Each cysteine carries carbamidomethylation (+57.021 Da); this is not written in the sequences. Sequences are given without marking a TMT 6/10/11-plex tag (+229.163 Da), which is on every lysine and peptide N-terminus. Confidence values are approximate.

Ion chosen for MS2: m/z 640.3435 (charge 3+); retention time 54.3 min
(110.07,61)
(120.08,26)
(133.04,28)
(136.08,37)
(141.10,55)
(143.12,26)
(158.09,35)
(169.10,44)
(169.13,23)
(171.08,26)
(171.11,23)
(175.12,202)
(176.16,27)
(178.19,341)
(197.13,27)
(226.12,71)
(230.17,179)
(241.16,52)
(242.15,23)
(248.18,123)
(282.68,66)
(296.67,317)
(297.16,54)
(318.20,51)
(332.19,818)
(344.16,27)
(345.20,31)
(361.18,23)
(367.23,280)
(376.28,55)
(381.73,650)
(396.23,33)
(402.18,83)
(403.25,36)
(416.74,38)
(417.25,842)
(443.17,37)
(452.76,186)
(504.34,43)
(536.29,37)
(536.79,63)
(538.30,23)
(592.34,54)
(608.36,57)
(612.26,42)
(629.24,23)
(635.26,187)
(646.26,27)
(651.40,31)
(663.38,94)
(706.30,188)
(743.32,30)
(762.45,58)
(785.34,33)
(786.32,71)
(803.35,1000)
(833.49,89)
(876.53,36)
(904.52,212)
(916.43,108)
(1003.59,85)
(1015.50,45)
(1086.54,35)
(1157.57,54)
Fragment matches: 175.12 is y1 | 361.18 is y3 | 635.26 is y6 | 706.30 is y7 | 803.35 is y8 | 402.18 is y8^2 | 916.43 is y9 | 1015.50 is y10 | 1086.54 is y11 | 1157.57 is y12 | 367.23 is b1 | 592.34 is b3 | 296.67 is b3^2 | 663.38 is b4 | 332.19 is b4^2 | 762.45 is b5 | 381.73 is b5^2 | 833.49 is b6 | 417.25 is b6^2 | 904.52 is b7 | 452.76 is b7^2 | 1003.59 is b8 | 158.09 is y1-NH3 | 344.16 is y3-NH3 | 785.34 is y8-H2O | 786.32 is y8-NH3 | 876.53 is a7 | 141.10 is int. PA-CO | 143.12 is int. AV-CO | 169.10 is int. PA | 171.11 is int. AV | 226.12 is int. PQ | 242.15 is int. AVA | 297.16 is int. PQA | 396.23 is int. PQAV | 443.17 is int. PAGGC | 538.30 is int. PQAVAA | 110.07 is Imm-H | 133.04 is Imm-C(cam) | 230.17 is intact tag
Proposed peptides: {"HPQAVAAVLPAGGCGER": "99%"}
PTMs: only the fixed ones | Chemical formula: C79[13C]4H136N25[15N]O24S | Matched intensity: 83% | Backbone bonds with an ion: 12 of 16 | Neutral mass: 1918.009 Da | Stretches of unproven order: P2-Q3, G12-C14, G15-E16

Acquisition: The sample under study is from Homo sapiens. The enzyme used for digestion was trypsin. Spectra from Q Exactive, fragmentation method HCD.